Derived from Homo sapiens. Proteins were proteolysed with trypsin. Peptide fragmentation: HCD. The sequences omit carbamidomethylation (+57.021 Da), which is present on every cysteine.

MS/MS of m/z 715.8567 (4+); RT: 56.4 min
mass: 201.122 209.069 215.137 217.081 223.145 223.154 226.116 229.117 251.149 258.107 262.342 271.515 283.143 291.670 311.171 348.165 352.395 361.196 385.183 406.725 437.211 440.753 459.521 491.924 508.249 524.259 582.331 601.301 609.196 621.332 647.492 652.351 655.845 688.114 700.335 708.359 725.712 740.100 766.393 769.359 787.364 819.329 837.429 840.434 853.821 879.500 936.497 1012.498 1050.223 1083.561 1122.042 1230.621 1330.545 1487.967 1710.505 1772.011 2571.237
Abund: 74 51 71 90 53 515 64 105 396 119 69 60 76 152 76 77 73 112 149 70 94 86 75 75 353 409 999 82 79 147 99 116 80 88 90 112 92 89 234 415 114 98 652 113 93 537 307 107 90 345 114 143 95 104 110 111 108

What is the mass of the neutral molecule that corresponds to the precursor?
It is 2859.398 Da, since (m/z − 1.00728) × 4 gives that value.

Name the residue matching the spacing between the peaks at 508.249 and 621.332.
The two peaks differ by 113.083; this matches leucine or isoleucine (L/I), residue mass 113.084.

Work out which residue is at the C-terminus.
Residue: arginine (R).

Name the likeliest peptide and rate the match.
  HIDAALSEENTGKTYFFVANKYWR, high, 99%

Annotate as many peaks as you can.
361.196 y2+, 524.259 y3+, 652.351 y4+, 766.393 y5+, 837.429 y6+, 936.497 y7+, 1083.561 y8+, 1230.621 y9+, 840.434 y13++, 251.149 b2+, 437.211 b4+, 508.249 b5+, 621.332 b6+, 311.171 b6++, 708.359 b7+, 1012.498 b18++, 348.165 b3-H2O+, 223.154 a2+, 201.122 LS internal, 217.081 SE internal, 229.117 ID internal, 258.107 DAA internal

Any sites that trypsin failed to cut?
2 (after K13 and K21).

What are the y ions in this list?
y2, y3, y4, y5, y6, y7, y8, y9 and y13.

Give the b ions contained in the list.
b2, b4, b5, b6, b7 and b18.